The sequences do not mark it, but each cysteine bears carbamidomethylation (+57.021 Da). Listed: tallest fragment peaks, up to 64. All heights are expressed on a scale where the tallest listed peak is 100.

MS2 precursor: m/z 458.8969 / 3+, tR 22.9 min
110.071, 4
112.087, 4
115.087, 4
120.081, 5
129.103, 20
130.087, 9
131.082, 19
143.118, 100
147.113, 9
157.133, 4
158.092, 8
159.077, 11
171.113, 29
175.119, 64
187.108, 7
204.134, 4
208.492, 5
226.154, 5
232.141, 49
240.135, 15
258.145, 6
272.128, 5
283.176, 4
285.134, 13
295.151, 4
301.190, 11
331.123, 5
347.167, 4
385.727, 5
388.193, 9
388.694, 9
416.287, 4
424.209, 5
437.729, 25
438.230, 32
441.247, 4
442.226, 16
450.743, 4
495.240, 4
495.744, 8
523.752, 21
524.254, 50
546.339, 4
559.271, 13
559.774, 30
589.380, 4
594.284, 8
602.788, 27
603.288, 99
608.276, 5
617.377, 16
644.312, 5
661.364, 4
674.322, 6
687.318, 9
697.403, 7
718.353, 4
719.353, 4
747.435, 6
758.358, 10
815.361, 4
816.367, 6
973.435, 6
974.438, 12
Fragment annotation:
mz,ion
175.119,y1
232.141,y2
347.167,y3
388.193,y8 2+
437.729,y9 2+
495.240,y10 2+
523.752,y11 2+
559.271,y12 2+
602.788,y13 2+
171.113,b2
258.145,b3
158.092,y1-NH3
687.318,y7-NH3
758.358,y8-NH3
240.135,b3-H2O
143.118,a2
131.082,SA-CO internal
159.077,SA internal
331.123,SAGD internal
112.087,R-NH3 immonium
388.694,y8 2+ iso1
Best hit: GLSAGDVAGSGRDGR (99%)
Calculated monoisotopic mass: 1373.6648 Da | Cleavages seen: 9 of 14 | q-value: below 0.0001 | Neutral mass: 1373.669 Da

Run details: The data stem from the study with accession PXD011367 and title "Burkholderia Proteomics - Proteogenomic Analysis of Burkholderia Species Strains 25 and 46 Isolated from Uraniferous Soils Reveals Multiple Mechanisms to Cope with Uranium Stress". The specimen is from Burkholderia sp. H5.7(2011). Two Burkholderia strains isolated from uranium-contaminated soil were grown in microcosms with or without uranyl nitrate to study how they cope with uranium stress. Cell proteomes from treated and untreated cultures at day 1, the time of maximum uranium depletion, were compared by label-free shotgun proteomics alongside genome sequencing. Sample conditions: strain: SRS-46; genome: SAMN08567954; material: cells; treatment: untreated (no uranium); dose: 0 µM uranium; time: 1 day; medium: 4 M medium with 0.04% yeast extract. Digestion enzyme: trypsin. MS instrument: Q Exactive.